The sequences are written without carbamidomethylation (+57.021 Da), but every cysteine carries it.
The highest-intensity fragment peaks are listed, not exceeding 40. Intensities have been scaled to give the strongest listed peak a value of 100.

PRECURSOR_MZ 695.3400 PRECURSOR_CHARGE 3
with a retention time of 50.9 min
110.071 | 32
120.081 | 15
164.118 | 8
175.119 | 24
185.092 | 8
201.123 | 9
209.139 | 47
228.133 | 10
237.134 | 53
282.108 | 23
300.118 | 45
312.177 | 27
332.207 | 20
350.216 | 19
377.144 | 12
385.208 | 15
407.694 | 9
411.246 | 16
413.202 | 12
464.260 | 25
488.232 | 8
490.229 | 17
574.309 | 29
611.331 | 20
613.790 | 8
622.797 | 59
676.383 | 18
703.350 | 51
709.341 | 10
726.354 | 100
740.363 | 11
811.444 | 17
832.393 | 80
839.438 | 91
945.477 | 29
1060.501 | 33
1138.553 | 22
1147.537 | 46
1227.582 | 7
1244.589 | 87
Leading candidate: HVINFDLPSDIEEYVHR isolated at M+1
Certainty: fairly high, 90%
Modified residues: none | Explained intensity: 93% | Stretches of unproven order: H1-V2
Fragment assignments: y1+ 175.119; y2+ 312.177; y3+ 411.246; y4+ 574.309; y5+ 703.350; y6+ 832.393; y7+ 945.477; y8+ 1060.501; y9+ 1147.537; y10+ 1244.589; y10++ 622.797; b2+ 237.134; b3+ 350.216; b4+ 464.260; b5+ 611.331; b6+ 726.354; b7+ 839.438; b10+ 1138.553; y6-H2O++ 407.694; y10-H2O++ 613.790; b3-H2O+ 332.207; a2+ 209.139; a7+ 811.444; int. PS 185.092; int. IN 228.133; int. PSD-H2O 282.108; int. PSD 300.118; int. NFD 377.144; int. DLPS 413.202; int. INFD 490.229; immonium H 110.071; immonium F 120.081

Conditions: Origin (species): Homo sapiens. Protease: trypsin. Fragment ions were generated by HCD.